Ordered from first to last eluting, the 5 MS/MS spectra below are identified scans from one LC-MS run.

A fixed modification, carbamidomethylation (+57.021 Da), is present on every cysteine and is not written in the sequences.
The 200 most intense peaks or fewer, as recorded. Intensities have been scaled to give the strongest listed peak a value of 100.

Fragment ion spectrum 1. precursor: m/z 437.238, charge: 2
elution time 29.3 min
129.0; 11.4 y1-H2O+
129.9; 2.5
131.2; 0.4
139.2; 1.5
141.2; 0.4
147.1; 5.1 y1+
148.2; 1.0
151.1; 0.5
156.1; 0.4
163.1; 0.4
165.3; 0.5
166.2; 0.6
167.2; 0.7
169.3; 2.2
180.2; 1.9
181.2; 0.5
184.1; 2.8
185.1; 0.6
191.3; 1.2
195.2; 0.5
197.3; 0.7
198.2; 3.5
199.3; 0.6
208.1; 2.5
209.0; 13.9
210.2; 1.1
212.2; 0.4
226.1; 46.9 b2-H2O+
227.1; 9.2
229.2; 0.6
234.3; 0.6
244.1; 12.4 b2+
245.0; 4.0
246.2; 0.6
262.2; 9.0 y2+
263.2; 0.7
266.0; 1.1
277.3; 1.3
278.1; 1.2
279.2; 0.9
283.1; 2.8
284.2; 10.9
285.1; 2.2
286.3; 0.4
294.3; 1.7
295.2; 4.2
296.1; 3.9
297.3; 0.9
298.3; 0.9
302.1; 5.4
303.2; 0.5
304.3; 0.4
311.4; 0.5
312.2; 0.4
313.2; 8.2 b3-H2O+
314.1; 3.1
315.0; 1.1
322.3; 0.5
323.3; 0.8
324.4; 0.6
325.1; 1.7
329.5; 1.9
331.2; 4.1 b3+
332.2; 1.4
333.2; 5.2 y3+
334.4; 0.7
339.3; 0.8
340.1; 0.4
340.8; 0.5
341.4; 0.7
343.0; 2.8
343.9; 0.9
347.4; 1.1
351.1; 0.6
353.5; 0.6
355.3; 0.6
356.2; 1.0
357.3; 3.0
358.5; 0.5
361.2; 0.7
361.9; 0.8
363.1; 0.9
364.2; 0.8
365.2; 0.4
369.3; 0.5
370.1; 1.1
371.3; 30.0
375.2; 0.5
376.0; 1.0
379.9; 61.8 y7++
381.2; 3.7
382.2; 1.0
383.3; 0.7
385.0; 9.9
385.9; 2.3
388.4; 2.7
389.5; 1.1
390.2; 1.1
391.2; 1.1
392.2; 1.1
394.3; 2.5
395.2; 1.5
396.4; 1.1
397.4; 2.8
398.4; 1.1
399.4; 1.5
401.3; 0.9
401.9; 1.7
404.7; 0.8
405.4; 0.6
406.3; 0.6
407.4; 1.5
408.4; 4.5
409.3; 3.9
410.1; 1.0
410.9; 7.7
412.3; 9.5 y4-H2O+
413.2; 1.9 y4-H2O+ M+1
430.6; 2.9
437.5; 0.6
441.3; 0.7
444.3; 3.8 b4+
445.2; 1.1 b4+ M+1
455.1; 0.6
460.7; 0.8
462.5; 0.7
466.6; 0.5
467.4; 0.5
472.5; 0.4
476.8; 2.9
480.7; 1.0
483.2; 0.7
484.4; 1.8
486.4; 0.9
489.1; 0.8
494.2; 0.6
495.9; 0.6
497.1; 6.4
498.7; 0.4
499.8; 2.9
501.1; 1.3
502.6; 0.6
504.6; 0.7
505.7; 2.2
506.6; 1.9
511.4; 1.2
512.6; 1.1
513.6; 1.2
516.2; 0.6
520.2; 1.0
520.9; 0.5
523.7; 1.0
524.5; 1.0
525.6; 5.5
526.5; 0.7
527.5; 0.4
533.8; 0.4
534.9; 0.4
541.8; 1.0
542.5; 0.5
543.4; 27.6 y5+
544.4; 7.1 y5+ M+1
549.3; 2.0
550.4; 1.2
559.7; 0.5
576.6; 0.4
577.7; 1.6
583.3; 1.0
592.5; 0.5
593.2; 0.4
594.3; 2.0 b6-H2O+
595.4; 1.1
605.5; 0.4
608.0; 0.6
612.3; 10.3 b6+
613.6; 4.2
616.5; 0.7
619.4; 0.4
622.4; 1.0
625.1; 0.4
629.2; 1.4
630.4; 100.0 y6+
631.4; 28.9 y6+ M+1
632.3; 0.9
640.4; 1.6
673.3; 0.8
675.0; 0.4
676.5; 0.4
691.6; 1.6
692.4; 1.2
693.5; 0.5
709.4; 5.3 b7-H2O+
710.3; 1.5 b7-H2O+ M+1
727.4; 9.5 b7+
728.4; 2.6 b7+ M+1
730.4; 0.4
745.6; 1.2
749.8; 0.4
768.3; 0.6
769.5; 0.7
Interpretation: DKSLPADK
Match probability: 99%
Lower-ranked matches: none
PTMs: none
Intensity explained: 56%
Protein: 6-phosphogluconate dehydrogenase, decarboxylating (SPBC660.16, P78812)
Location: 465-472
Organism: Schizosaccharomyces pombe

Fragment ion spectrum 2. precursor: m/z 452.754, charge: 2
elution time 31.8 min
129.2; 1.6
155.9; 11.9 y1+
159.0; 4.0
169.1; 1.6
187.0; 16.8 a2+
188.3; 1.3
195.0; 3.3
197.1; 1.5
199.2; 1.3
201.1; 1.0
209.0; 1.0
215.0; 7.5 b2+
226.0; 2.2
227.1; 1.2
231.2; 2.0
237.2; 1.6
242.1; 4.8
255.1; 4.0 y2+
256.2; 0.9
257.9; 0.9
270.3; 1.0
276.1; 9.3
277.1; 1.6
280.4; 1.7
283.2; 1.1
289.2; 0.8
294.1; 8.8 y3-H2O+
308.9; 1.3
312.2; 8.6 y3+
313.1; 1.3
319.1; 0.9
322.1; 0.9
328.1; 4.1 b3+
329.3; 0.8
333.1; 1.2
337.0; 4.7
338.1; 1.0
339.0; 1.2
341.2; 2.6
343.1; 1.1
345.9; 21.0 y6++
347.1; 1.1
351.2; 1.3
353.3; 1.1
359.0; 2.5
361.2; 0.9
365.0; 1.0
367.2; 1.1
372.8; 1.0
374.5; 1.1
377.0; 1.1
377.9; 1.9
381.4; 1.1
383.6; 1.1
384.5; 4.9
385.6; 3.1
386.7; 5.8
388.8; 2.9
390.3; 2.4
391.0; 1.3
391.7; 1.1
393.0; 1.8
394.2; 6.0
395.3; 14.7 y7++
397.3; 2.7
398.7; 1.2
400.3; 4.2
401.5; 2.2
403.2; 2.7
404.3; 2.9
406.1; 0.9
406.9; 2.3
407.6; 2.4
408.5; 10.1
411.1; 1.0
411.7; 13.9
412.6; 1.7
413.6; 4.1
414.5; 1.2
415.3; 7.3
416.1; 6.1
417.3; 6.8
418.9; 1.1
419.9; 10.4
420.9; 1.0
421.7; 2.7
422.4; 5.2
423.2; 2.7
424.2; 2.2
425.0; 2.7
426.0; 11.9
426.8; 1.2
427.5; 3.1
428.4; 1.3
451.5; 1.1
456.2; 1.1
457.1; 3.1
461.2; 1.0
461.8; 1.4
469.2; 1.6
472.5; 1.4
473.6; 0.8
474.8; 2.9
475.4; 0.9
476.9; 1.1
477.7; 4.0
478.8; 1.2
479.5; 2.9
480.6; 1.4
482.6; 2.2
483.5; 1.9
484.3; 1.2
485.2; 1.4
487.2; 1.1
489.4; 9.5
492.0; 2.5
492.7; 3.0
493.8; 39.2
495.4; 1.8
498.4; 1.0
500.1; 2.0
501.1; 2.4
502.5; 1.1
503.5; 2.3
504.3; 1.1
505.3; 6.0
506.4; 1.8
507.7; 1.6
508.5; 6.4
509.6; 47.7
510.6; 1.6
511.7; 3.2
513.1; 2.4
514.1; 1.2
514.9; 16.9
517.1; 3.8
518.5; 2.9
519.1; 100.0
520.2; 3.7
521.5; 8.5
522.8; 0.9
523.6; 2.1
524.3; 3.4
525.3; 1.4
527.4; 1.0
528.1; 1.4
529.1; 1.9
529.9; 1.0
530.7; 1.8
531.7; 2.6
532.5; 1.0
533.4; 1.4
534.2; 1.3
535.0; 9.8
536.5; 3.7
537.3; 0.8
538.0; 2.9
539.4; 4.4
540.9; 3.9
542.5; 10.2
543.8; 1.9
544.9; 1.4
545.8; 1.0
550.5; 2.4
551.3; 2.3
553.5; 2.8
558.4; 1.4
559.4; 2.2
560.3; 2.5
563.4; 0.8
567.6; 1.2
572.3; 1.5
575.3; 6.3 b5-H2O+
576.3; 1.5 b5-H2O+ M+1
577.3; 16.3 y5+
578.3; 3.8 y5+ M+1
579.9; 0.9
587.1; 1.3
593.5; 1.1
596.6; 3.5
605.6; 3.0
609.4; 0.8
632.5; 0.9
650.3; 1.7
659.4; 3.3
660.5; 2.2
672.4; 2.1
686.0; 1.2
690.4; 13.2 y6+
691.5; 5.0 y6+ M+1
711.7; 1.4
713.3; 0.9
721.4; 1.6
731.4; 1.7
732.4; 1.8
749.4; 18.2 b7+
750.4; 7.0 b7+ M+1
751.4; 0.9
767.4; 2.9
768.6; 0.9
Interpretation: DVLKHGVH
Match probability: 99%
Lower-ranked matches: none
PTMs: none
Intensity explained: 21%
Protein: Serine palmitoyltransferase 2 (lcb2, Q09925)
Location: 591-598
Organism: Schizosaccharomyces pombe

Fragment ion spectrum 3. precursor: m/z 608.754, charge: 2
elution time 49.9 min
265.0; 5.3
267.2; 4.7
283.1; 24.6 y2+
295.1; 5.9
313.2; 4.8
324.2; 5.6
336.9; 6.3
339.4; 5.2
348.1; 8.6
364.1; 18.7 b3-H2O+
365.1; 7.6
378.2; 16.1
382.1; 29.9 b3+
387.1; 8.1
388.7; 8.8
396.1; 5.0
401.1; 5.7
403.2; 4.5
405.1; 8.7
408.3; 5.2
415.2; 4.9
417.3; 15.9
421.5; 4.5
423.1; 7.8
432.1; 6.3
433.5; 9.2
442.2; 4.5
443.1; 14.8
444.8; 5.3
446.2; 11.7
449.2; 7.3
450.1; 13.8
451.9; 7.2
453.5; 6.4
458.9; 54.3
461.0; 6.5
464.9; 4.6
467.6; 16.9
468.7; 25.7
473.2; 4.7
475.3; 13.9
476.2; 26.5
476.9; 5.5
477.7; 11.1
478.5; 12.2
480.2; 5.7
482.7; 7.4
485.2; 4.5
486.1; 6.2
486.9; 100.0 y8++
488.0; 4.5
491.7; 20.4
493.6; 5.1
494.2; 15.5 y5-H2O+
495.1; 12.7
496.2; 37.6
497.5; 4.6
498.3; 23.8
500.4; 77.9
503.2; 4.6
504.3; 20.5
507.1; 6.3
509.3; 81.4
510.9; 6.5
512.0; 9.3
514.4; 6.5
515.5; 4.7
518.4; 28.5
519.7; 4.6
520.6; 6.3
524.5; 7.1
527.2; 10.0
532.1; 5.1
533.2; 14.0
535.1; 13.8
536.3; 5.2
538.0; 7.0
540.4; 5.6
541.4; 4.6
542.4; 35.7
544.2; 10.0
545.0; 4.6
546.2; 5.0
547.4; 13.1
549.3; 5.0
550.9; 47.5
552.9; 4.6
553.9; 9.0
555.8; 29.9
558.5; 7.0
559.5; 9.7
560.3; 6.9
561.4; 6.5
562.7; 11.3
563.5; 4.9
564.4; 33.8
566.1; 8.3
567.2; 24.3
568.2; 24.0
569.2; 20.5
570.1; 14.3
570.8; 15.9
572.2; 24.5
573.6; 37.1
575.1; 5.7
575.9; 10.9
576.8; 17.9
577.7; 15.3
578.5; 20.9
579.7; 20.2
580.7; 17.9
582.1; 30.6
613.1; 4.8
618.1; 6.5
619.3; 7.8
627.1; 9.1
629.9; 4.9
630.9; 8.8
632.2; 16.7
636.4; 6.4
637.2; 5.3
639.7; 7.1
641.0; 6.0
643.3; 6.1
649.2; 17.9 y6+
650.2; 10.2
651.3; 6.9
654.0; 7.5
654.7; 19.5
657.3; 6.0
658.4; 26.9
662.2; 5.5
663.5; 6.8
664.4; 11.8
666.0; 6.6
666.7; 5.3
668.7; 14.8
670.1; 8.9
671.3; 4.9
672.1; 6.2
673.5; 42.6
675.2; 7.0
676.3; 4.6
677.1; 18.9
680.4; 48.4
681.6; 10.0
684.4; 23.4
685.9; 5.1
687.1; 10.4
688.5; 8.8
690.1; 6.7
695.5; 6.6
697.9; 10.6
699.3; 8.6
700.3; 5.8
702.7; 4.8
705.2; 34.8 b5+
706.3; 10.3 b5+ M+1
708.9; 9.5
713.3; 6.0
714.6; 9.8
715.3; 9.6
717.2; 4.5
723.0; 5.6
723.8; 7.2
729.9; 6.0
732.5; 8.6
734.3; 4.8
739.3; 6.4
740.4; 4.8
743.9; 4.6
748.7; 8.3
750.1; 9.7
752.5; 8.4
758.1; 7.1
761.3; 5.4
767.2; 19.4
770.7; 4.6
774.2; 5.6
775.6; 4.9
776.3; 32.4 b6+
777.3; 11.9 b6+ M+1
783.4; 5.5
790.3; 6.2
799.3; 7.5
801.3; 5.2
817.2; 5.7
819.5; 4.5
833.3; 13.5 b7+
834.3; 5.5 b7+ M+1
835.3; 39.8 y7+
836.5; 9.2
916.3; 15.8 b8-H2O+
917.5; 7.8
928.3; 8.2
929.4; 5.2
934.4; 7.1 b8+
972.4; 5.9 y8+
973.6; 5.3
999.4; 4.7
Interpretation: DEHWHAGTTY
Match probability: 99%
Lower-ranked matches: none
PTMs: none
Intensity explained: 15%
Protein: Uncharacterized oxidoreductase P32A8.02 (SPAP32A8.02, Q9C1X5)
Location: 268-277
Organism: Schizosaccharomyces pombe

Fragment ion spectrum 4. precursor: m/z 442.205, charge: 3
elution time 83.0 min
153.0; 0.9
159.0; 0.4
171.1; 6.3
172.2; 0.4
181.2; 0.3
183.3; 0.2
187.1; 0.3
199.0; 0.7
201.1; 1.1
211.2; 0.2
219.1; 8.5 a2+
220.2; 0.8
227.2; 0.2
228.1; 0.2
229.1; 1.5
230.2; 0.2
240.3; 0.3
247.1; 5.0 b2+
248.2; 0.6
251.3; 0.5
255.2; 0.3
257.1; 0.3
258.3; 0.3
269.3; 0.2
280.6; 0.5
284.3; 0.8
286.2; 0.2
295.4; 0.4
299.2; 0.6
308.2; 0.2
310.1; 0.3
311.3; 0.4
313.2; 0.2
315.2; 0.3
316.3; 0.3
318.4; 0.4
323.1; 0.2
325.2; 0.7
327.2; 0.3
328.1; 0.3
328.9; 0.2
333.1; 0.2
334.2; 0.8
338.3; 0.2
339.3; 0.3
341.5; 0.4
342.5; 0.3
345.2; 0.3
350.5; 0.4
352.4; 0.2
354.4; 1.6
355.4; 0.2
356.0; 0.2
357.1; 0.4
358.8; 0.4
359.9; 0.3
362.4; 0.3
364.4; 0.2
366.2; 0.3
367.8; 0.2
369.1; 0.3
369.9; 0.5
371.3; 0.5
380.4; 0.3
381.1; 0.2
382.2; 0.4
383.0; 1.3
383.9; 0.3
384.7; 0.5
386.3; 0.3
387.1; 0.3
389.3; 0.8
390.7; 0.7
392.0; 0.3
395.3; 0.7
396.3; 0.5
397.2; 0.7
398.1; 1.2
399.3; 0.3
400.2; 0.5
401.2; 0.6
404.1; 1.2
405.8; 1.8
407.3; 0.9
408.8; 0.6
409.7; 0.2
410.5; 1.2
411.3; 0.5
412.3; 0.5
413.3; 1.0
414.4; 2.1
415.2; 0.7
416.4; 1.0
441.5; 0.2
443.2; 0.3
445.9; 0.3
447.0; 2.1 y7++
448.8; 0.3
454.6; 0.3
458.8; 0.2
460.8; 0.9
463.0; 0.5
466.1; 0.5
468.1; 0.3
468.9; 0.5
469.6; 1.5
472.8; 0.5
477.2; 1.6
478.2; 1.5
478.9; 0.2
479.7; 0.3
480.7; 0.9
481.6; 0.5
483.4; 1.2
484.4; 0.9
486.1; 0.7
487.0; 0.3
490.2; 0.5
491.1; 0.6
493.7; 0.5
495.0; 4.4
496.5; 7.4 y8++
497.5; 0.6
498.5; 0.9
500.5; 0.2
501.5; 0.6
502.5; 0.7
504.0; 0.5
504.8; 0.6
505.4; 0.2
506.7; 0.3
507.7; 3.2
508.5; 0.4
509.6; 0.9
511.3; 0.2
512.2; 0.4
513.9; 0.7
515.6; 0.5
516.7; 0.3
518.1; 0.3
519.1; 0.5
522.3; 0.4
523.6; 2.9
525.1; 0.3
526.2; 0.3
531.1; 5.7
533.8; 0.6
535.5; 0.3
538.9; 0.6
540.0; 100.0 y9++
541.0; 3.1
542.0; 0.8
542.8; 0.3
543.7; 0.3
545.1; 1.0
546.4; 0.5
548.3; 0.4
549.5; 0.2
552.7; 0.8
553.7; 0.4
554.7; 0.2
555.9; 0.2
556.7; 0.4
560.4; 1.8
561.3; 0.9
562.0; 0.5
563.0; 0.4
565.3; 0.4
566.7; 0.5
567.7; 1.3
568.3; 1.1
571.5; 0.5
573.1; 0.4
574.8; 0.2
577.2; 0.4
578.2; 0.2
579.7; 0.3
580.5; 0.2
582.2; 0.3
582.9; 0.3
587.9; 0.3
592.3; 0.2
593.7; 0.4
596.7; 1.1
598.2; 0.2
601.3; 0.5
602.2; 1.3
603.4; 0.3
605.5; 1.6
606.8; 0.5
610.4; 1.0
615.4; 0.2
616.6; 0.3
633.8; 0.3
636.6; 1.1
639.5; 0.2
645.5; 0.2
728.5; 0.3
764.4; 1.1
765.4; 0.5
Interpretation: DMSVQGFFEHK
Match probability: 99%
Lower-ranked matches: none
PTMs: none
Intensity explained: 49%
Protein: Uncharacterized WD repeat-containing protein C25H1.08c (SPAC25H1.08c, O13982)
Location: 51-61
Organism: Schizosaccharomyces pombe

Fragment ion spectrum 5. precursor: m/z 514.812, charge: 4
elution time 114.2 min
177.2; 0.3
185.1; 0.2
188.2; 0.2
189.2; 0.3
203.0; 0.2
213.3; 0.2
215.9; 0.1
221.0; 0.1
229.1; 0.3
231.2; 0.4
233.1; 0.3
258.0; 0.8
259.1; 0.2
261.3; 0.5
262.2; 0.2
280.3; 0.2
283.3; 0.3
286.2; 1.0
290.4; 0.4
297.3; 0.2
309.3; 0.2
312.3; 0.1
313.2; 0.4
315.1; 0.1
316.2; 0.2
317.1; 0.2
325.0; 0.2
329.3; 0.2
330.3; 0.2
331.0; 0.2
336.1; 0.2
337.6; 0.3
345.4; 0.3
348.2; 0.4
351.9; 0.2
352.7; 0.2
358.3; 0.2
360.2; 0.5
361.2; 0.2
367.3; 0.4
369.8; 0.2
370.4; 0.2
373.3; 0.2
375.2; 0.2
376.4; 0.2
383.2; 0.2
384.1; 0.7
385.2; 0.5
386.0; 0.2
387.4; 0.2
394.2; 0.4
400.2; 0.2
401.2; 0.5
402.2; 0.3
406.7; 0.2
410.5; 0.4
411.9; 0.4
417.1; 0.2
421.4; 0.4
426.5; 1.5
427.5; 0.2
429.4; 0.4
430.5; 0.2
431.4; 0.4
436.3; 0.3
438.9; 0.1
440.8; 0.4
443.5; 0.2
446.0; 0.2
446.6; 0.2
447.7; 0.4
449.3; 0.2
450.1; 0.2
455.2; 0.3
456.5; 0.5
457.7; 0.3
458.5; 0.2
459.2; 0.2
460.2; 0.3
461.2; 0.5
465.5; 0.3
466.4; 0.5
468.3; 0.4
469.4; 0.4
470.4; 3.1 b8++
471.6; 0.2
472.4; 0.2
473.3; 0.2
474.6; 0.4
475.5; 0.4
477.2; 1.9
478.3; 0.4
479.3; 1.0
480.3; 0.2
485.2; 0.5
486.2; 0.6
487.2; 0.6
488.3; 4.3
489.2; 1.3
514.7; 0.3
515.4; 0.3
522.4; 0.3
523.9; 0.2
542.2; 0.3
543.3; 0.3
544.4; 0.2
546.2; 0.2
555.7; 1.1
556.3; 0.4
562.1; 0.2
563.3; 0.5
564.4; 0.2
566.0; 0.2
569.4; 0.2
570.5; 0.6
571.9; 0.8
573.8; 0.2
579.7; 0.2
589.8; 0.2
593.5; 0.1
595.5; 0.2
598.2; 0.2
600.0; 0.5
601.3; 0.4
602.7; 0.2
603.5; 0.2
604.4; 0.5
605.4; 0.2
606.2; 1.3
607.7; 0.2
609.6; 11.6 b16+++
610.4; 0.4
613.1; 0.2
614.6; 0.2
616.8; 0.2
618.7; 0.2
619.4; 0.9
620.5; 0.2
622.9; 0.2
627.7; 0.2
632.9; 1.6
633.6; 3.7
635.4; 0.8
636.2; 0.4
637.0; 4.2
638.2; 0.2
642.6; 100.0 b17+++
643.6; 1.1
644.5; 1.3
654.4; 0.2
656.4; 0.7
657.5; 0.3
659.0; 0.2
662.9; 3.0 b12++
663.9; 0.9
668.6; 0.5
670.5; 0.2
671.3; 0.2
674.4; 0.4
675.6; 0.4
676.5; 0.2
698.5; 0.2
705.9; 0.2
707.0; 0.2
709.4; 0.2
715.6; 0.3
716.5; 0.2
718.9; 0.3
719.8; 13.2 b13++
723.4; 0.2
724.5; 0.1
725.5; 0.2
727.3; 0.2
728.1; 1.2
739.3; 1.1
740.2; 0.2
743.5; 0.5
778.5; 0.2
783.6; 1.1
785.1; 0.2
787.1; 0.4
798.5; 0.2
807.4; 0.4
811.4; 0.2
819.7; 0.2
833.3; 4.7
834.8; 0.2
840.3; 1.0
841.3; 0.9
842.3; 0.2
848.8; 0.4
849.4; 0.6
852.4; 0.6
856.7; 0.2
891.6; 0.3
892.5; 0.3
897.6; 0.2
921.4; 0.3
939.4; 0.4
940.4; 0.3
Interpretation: DLIDRGRISLANIKFLVL
Match probability: 90%
Lower-ranked matches: none
PTMs: none
Intensity explained: 60%
Protein: ATP-dependent RNA helicase ded1 (ded1, O13370)
Location: 318-335
Organism: Schizosaccharomyces pombe

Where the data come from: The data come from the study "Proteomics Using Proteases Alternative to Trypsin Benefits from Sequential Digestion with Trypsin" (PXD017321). Source species: Schizosaccharomyces pombe OY26. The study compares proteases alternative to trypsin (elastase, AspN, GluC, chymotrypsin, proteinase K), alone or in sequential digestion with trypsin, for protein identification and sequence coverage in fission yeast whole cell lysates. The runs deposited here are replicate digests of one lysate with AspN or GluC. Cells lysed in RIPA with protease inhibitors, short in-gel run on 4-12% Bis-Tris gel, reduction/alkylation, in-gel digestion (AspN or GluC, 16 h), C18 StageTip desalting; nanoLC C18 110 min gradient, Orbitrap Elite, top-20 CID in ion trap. Sample conditions: strain: oy26; material: whole cell lysate; extract: in-gel digest with AspN. Protein cleavage by Asp-N. The measurements used LTQ Orbitrap Elite as the mass spectrometer and CID for fragmentation. MS2 resolution: low (0.5 m/z tolerance).